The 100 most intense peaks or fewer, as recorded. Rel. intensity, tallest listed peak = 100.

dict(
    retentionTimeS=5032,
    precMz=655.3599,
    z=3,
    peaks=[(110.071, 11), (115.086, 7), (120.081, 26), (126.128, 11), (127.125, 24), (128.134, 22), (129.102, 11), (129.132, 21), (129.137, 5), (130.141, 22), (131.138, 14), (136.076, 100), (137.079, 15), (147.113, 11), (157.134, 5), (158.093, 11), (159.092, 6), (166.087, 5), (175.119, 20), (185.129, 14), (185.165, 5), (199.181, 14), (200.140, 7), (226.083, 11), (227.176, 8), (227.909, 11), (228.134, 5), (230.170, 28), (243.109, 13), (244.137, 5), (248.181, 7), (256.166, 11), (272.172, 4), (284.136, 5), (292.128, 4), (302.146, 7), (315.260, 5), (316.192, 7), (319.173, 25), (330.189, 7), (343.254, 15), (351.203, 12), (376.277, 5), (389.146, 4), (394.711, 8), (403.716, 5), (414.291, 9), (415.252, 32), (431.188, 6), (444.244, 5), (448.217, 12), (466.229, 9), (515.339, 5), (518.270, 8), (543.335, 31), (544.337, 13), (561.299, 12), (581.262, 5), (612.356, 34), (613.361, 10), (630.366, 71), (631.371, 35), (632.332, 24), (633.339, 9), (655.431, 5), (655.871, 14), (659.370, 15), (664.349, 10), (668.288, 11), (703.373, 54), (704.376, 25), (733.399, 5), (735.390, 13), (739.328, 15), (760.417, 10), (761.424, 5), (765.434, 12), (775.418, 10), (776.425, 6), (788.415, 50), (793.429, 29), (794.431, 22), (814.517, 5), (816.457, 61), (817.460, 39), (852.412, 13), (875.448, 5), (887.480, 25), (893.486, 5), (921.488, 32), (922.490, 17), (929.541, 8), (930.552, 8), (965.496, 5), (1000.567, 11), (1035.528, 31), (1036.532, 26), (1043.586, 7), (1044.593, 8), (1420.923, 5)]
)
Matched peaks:
y(1) +R: 175.119
y(3) +GS: 319.173
y(4) +E: 448.217
y(5) +I: 561.299
y(6) +A: 632.332
y(7) +A: 703.373
y(8) +L: 816.457
y(9) +I: 929.541
y(10) +N: 1043.586
b(1) +[+229.1629]-I: 343.254
b(2) +A: 414.291
b(3) +E: 543.335
b(4) +S: 630.366
b(5) +Y: 793.429
b(6) +Q: 921.488
b(7) +N: 1035.528
y(1)-NH3: 158.093
y(2)-H2O: 244.137
y(3)-NH3: 302.146
y(4)-NH3: 431.188
b(4)-H2O: 612.356
b(5)-H2O: 775.418
a(1): 315.260
a(3): 515.339
a(5): 765.434
internal LA-CO: 157.134
internal LA: 185.129
internal IL-CO: 199.181
internal NI-CO: 200.140
internal IL: 227.176
internal NI: 228.134
internal QN: 243.109
internal LAA: 256.166
internal YQ: 292.128
imm. Y: 136.076
cleaved tag: 230.170
reporter ion: 126.128
reporter ion: 127.125
reporter ion: 128.134
reporter ion: 129.132
reporter ion: 129.137
reporter ion: 130.141
reporter ion: 131.138
imm. Y iso1: 137.079
b(3) iso1: 544.337
b(4)-H2O iso1: 613.361
b(4) iso1: 631.371
y(6) iso1: 633.339
y(7) iso1: 704.376
b(5)-H2O iso1: 776.425
b(5) iso1: 794.431
y(8) iso1: 817.460
b(6) iso1: 922.490
y(9) iso1: 930.552
b(7) iso1: 1036.532
y(10) iso1: 1044.593
Assignment: [+229.1629]-IAESYQNILAAIEGSR
How sure: firm
Alternative assignments: n/a
Modified residues: a TMT 6/10/11-plex tag on the N-terminus
Formula: C83[13C]4H143N22[15N]O28
Matched intensity: 71%
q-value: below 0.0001
Protein match: Exostosin-1 (EXT1, Q16394)
Protein positions: 127-142
Taxon: Homo sapiens

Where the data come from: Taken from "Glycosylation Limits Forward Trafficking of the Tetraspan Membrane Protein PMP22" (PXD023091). Sample from Homo sapiens. Conditions of this sample: strain: HEK293; material: cell lysate; treatment: anti-myc co-immunoprecipitation (PMP22 bait); extract: anti-myc immunoprecipitate; method: TMT 6-plex, MudPIT LC-MS/MS. The digesting enzyme was trypsin. The technique used to fragment the peptides was HCD.